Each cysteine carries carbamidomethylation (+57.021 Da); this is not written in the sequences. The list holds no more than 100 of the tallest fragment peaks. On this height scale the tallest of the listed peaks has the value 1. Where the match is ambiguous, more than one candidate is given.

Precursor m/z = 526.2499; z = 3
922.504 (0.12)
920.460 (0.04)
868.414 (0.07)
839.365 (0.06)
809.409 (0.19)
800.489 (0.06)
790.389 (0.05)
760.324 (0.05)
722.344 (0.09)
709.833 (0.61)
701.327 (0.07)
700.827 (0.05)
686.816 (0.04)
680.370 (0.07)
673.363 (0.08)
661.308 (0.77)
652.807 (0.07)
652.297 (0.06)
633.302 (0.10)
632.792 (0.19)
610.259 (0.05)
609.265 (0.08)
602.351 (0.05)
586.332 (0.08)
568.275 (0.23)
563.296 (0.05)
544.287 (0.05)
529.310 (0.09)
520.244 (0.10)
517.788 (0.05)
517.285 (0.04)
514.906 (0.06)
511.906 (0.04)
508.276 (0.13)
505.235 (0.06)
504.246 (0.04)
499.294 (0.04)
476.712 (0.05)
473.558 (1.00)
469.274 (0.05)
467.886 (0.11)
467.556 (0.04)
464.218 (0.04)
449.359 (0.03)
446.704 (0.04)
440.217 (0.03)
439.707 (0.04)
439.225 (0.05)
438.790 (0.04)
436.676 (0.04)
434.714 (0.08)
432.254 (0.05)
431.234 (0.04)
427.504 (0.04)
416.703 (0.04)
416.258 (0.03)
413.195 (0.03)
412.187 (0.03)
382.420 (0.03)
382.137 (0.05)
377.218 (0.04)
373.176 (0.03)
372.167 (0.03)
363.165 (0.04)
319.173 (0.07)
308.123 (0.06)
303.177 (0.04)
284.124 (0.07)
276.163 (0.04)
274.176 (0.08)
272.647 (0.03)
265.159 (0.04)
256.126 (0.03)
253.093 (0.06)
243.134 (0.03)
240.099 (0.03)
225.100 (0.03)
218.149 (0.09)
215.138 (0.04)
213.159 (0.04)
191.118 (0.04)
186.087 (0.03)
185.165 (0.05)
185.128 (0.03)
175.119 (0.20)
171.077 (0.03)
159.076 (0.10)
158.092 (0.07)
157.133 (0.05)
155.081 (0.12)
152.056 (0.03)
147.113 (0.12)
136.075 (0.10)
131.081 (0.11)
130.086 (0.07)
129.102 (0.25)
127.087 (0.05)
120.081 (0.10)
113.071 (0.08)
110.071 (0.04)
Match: unknown
Neutral mass: 1575.728 Da

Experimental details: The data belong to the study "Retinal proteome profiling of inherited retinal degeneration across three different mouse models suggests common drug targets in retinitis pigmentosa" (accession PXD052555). organism=Mus musculus. Conditions of this sample: material: retina; genotype: Pde6b rd10 homozygous; health: retinitis pigmentosa model; time: postnatal day 38; setting: dark rearing to postnatal day 28, then cyclic light rearing for 9 days; sex: female. Protease used: trypsin. The spectra come from Q Exactive, and fragmentation was by HCD.